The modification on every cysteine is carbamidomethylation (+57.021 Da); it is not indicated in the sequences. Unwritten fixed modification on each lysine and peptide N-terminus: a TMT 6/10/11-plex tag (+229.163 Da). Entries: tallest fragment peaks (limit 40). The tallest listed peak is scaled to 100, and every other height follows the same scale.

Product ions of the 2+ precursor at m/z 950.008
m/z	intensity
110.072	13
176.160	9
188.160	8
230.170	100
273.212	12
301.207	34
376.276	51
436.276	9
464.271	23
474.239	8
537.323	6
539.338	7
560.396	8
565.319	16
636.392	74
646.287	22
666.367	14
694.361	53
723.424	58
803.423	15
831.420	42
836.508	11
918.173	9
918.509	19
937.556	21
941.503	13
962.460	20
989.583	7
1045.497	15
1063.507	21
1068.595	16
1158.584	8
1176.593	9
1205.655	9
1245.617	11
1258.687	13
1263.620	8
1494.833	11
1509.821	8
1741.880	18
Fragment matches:
376.28,y1 +K
539.34,y2 +Y
636.39,y3 +P
723.42,y4 +S
836.51,y5 +I
937.56,y6 +T
1068.60,y7 +M
1205.66,y8 +H
301.21,b1 +A
464.27,b2 +Y
565.32,b3 +T
694.36,b4 +E
831.42,b5 +H
962.46,b6 +M
1063.51,b7 +T
1176.59,b8 +I
1263.62,b9 +S
1045.50,b7-H2O
1158.58,b8-H2O
1245.62,b9-H2O
273.21,a1
436.28,a2
537.32,a3
666.37,a4
803.42,a5
941.50,prec-NH3 2+
110.07,Imm-H
230.17,cleaved tag
Top hit: AYTEHMTISPYK (99%)
Molecular formula: C81[13C]8H137N17[15N]2O24S | Calculated monoisotopic mass: 1898.0014 Da | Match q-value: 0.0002 | Order not shown by the fragments: none

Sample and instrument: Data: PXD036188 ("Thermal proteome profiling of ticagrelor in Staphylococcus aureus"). The sample comes from Staphylococcus aureus. Peptides were generated by digestion with trypsin. Recorded on Q Exactive.